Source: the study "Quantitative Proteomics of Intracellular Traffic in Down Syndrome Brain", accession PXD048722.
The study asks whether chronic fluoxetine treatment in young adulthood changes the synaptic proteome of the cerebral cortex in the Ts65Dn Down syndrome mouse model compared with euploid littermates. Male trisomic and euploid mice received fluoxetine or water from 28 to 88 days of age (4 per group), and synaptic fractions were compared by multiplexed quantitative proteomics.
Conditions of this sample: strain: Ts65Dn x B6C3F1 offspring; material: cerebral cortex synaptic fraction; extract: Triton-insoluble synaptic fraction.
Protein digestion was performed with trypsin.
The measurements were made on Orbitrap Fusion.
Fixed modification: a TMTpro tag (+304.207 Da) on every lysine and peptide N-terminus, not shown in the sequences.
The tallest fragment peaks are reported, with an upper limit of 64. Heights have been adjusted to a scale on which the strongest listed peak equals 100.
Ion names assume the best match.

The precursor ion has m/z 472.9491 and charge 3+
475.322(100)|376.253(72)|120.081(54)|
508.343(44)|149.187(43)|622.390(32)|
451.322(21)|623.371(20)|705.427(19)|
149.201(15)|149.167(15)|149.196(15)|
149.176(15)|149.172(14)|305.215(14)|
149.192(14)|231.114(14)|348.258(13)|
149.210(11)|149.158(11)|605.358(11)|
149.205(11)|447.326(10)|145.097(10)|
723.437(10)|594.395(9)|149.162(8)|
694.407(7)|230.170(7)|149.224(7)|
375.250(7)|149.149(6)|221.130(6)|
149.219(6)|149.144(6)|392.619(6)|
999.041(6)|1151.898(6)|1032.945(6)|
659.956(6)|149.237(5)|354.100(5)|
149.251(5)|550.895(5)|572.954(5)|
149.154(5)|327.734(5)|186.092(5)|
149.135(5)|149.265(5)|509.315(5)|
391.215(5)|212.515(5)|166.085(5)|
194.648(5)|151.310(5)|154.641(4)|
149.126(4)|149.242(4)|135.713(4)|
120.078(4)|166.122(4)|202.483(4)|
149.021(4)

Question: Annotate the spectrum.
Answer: 120.081 [immonium F], 305.215 [whole tag], 348.258 [a1], 376.253 [b1], 447.326 [a2], 451.322 [y1], 475.322 [b2], 508.343 [y2], 594.395 [a3], 605.358 [y3-H2O], 622.390 [b3], 623.371 [y3], 694.407 [y4], 705.427 [b4-H2O], 723.437 [b4]

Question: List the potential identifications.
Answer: AVFTADGK
Posterior probability: 0.99
Could also be: none

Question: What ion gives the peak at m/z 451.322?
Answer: The identity of the m/z 451.322 peak is y1: the last residue (K), charge 1+.

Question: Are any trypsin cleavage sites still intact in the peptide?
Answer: No, none.

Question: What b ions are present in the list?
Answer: b1, b2, b3 and b4.